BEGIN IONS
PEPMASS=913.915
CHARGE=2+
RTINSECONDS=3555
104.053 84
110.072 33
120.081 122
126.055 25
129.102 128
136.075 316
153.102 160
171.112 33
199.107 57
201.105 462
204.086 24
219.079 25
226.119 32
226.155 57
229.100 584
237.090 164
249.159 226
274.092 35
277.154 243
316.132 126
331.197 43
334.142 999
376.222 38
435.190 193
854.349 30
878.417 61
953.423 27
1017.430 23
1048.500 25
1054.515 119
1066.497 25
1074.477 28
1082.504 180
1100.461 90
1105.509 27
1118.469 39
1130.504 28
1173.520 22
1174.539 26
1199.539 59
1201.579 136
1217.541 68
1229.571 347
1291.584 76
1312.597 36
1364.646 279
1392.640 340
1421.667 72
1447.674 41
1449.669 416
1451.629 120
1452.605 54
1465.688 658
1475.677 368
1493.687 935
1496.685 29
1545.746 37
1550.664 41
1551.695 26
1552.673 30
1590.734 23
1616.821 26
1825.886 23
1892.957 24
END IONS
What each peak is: y2 (237.090), y3 (334.142), y4 (435.190), y9 (1105.509), y11 (1291.584), y13 (1550.664), b2 (277.154), b3 (376.222), b7 (878.417), b9 (1082.504), b10 (1229.571), b11 (1392.640), b12 (1493.687), b13 (1590.734), y2-18 (219.079), y3-18 (316.132), b12-18 (1475.677), a2 (249.159), a9 (1054.515), a10 (1201.579), a11 (1364.646), a12 (1465.688), internal TP-28 (171.112), internal TP (199.107), internal PM-28 (201.105), internal PM (229.100), Imm-M (104.053), Imm-F (120.081), Imm-Y (136.075)
Candidate peptides:
- YLVC[Carbamidomethyl]GERGFFYTPMS [almost certain]
Chemical formula: C84H119N19O23S2
Calculated monoisotopic mass: 1825.8168 Da
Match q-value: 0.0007
Protein's organism: Mus musculus
Precursor neutral mass: 1825.815 Da
Stretches of unproven order: Y1-L2, G5-E6, G8-F9, M14-S15

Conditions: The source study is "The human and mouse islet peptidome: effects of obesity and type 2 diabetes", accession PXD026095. The study covers Homo sapiens and Mus musculus. Was there a digestion step? No, the peptides were measured without protease treatment. These spectra were measured on Q Exactive.